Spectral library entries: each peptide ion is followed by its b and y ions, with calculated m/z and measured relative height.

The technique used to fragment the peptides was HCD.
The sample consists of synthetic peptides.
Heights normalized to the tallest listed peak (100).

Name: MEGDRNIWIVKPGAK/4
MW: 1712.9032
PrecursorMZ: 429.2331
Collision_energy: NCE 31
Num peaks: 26
147.113 18 y1
186.616 9 y4 2+
218.150 5 y2
250.663 1 y5 2+
261.090 7 b2
275.171 9 y3
300.197 2 y6 2+
356.739 4 y7 2+
372.224 100 y4
408.687 1 b7 2+
448.236 1 b11 3+
449.779 3 y8 2+
485.281 11 y13 3+
500.319 24 y5
501.727 3 b8 2+
528.295 14 y14 3+
558.269 3 b9 2+
599.388 39 y6
641.393 1 y11 2+
703.283 3 b6
712.472 28 y7
727.417 5 y13 2+
816.367 5 b7
898.551 6 y8
1002.446 5 b8
1115.530 2 b9

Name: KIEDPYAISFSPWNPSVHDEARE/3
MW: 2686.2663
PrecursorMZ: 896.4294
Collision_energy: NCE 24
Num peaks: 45
242.186 9 b2
304.162 3 y2
371.229 12 b3
375.199 12 y3
378.667 18 y6 2+
409.208 4 b7 2+
428.201 4 y7 2+
465.750 3 b8 2+
486.256 80 b4
504.241 14 y4
509.266 5 b9 2+
520.244 91 y9 2+
577.265 33 y10 2+
619.268 17 y5
626.316 12 b11 2+
674.843 7 b12 2+
718.831 78 y12 2+
746.372 11 b6
756.327 41 y6
762.347 22 y13 2+
767.882 5 b13 2+
817.409 25 b7
824.904 13 b14 2+
835.882 8 y14 2+
855.396 11 y7
879.398 33 y15 2+
930.493 47 b8
935.940 14 y16 2+
942.428 14 y8
971.458 7 y17 2+
1017.525 11 b9
1035.010 6 b18 2+
1039.480 100 y9
1092.523 6 b19 2+
1101.516 66 y19 2+
1153.523 21 y10
1157.045 5 b20 2+
1159.030 7 y20 2+
1164.594 13 b10
1223.551 14 y21 2+
1251.626 28 b11
1280.093 8 y22 2+
1339.603 4 y11
1436.655 10 y12
1523.687 3 y13

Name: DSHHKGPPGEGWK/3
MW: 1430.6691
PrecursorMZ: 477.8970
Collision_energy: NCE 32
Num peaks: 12
147.113 47 y1
303.143 14 b5 2+
340.125 21 b3
380.180 29 b7 2+
385.695 29 y7 2+
546.783 42 y10 2+
576.278 17 y5
615.312 24 y11 2+
643.289 20 b12 2+
673.330 100 y6
770.383 19 y7
827.405 36 y8

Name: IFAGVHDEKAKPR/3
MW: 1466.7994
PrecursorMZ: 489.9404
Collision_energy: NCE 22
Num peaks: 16
175.119 1 y1
261.160 16 b2
300.203 1 y5 2+
332.197 3 b3
364.724 6 y6 2+
422.238 1 y7 2+
471.304 1 y4
488.287 1 b5
490.767 5 y8 2+
540.301 1 y9 2+
568.812 16 y10 2+
599.399 1 y5
604.331 100 y11 2+
677.865 32 y12 2+
728.441 1 y6
740.373 3 b7

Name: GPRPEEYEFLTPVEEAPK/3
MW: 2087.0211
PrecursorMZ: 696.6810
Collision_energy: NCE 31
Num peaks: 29
147.113 7 y1
155.081 1 b2
244.166 30 y2
311.183 6 b3
315.203 11 y3
333.664 2 b6 2+
385.208 50 y7 2+
415.196 7 b7 2+
435.732 14 y8 2+
444.245 9 y4
479.717 21 b8 2+
537.278 5 b5
553.251 26 b9 2+
573.288 15 y5
609.793 7 b10 2+
660.317 12 b11 2+
666.321 21 b6
672.356 13 y6
769.409 100 y7
829.384 16 b7
870.457 44 y8
887.420 1 b15 2+
958.427 52 b8
983.541 11 y9
1105.495 35 b9
1130.609 6 y10
1218.579 8 b10
1259.652 1 y11
1319.627 5 b11

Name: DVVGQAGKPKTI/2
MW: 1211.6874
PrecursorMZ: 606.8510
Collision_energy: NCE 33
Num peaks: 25
132.102 3 y1
215.103 100 b2
233.150 16 y2
314.171 17 b3
357.729 1 y7 2+
361.245 3 y3
371.193 8 b4
421.758 4 y8 2+
450.269 20 y9 2+
458.297 40 y4
499.251 5 b5
499.803 29 y10 2+
541.304 13 b11 2+
549.338 2 y11 2+
570.288 7 b6
586.392 6 y5
627.310 2 b7
643.414 28 y6
714.451 41 y7
755.405 1 b8
842.509 7 y8
852.457 1 b9
899.531 67 y9
980.552 5 b10
998.599 21 y10

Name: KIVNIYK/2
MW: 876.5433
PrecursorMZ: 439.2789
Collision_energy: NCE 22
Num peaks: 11
147.113 25 y1
242.186 9 b2
310.176 16 y2
341.255 2 b3
423.260 3 y3
455.298 2 b4
537.303 11 y4
568.382 17 b5
636.372 97 y5
731.445 22 b6
749.456 100 y6

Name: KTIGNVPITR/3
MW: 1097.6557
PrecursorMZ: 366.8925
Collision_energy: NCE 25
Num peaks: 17
175.119 4 y1
200.631 1 b4 2+
230.150 1 b2
243.655 42 y4 2+
257.653 1 b5 2+
276.167 10 y2
293.190 3 y5 2+
307.187 1 b6 2+
343.234 2 b3
355.713 1 b7 2+
389.251 18 y3
400.255 4 b4
486.303 100 y4
514.298 23 b5
585.372 3 y5
613.367 8 b6
756.436 1 y7

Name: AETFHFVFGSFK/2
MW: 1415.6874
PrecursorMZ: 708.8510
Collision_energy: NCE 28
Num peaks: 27
147.113 48 y1
201.087 59 b2
294.181 38 y2
302.135 55 b3
381.213 17 y3
438.235 38 y4
449.203 4 b4
484.753 99 y8 2+
490.237 1 b8 2+
518.748 1 b9 2+
558.287 62 y9 2+
562.264 2 b10 2+
585.303 61 y5
586.262 42 b5
608.811 90 y10 2+
673.332 22 y11 2+
684.372 55 y6
733.330 39 b6
831.440 100 y7
968.499 74 y8
979.467 13 b8
1036.489 9 b9
1115.567 22 y9
1123.521 13 b10
1216.615 20 y10
1270.589 5 b11
1345.658 1 y11